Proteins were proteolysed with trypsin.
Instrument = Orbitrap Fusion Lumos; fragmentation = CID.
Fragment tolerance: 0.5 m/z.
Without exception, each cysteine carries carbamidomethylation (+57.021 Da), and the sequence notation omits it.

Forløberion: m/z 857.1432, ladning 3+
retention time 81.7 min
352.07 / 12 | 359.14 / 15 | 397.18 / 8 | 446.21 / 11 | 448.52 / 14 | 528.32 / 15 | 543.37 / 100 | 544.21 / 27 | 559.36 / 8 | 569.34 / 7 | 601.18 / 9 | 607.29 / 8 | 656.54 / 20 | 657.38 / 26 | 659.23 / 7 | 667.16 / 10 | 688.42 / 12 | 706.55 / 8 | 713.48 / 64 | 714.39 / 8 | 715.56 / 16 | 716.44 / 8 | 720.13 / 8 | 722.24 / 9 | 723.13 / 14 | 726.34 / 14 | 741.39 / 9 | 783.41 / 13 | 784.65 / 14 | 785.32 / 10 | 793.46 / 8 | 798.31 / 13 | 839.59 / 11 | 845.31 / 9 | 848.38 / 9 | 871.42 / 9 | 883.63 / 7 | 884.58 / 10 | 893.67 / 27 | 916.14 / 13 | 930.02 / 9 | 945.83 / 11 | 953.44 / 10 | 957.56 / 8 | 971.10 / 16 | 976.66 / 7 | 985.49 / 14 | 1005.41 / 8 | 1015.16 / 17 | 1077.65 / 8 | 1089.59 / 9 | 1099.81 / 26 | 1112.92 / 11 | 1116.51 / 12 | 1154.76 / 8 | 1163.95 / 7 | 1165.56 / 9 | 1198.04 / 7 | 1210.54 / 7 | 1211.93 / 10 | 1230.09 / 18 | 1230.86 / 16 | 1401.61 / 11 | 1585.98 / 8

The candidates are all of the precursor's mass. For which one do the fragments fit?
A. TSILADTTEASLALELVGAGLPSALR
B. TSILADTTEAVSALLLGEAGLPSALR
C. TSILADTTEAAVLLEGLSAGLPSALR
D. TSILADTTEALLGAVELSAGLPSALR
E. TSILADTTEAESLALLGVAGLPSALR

Pick D, TSILADTTEALLGAVELSAGLPSALR. b and y ion matches: 10 for A, 10 for B, 12 for C, 15 for D and 10 for E.

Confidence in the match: firm
What each peak is:
359.14	y3
397.18	b4-H2O
446.21	y4
543.37	y5
544.21	y5 iso1
601.18	b6
656.54	y6
713.48	y7
714.39	y7 iso1
720.13	b15-H2O++
784.65	y8 or b16-H2O++
793.46	b16++
871.42	y9
893.67	b18++
957.56	b20++
985.49	b10-H2O or y20++
1116.51	b11
1198.04	b25++
1585.98	b16